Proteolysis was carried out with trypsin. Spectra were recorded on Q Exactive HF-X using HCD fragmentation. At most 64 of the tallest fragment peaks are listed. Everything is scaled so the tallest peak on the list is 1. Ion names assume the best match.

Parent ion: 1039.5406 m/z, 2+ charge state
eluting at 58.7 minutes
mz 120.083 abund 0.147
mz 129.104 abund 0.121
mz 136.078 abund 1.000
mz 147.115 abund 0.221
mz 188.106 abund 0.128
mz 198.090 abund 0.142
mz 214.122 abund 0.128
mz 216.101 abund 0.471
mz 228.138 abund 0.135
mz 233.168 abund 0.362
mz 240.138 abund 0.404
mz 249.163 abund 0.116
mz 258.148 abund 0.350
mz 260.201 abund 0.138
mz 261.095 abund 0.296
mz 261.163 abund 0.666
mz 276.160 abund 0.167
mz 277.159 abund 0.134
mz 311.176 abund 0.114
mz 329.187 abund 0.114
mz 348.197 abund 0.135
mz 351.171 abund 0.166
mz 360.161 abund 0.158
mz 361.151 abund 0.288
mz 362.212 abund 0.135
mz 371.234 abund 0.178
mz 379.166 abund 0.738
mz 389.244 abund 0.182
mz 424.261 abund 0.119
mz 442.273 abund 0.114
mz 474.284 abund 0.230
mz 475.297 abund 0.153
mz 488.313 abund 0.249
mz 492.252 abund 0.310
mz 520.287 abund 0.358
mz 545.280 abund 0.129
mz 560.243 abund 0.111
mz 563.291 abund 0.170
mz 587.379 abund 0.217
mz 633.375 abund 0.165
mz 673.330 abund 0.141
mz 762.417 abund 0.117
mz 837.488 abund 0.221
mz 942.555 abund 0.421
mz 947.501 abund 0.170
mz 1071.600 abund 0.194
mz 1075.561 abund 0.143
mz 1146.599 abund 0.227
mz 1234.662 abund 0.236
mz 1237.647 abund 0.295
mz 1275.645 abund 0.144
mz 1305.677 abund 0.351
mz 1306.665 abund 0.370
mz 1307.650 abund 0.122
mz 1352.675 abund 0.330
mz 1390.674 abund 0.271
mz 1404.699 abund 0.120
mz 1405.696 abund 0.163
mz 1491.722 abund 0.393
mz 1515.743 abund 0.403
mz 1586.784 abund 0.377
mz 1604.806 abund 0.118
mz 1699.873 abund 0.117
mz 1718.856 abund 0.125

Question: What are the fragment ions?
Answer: 120.08 (imm. F) | 129.10 (y1-H2O) | 147.12 (y1) | 233.17 (a2) | 258.15 (y2-H2O) | 261.16 (b2) | 276.16 (y2) | 311.18 (internal NLT-H2O) | 329.19 (internal NLT) | 371.23 (y3-H2O) | 389.24 (y3) | 520.29 (y4) | 633.38 (y5) | 762.42 (y6) | 947.50 (y8) | 1075.56 (y9) | 1146.60 (y10) | 1275.65 (y11) | 1390.67 (y12) | 1491.72 (y13) | 1586.78 (y14-H2O) | 1604.81 (y14) | 1718.86 (y15)

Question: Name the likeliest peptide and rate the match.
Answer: {"IFVNLTDEAQNAEIMIEK": "near certain, 99%"}

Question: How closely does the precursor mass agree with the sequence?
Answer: Error +12.7 ppm vs. calculated m/z 1039.5274.

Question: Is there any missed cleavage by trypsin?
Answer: Count: 0.

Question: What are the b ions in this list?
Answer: b2.

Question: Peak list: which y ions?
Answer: y1, y2, y3, y4, y5, y6, y8, y9, y10, y11, y12, y13, y14 and y15.